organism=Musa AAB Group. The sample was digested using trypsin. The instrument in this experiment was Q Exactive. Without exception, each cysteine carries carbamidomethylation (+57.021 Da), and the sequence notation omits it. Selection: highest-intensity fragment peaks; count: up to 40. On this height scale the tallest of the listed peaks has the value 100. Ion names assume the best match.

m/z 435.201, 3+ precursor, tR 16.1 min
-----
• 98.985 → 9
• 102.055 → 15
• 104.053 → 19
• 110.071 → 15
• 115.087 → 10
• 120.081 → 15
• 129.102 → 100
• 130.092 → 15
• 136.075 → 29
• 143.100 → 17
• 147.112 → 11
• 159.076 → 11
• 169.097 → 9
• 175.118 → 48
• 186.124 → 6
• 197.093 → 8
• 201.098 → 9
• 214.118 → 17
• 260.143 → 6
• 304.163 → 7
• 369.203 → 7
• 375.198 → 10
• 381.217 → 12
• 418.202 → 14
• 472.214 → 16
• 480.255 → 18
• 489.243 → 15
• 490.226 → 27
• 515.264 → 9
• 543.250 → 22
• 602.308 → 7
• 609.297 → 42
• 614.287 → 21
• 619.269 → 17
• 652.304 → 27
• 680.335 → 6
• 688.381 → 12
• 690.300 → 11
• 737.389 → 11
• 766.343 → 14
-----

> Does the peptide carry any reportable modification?
No, none to report.

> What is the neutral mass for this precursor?
1302.581 Da. Working: subtract the proton mass 1.00728 from the m/z, then multiply by 3.

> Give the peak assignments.
* 175.118 = y1
* 304.163 = y2
* 375.198 = y3
* 490.226 = y4
* 619.269 = y5
* 690.300 = y6
* 472.214 = b4
* 543.250 = b5
* 614.287 = b6
* 214.118 = AAA internal
* 102.055 = imm E

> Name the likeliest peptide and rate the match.
RGEEAAAEDAER, 99%

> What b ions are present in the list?
b4, b5 and b6.

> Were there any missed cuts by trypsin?
The peptide has 1, after R1.

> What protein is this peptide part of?
Uncharacterized protein (A0A804JBK5, Musa acuminata), residues 106 to 117.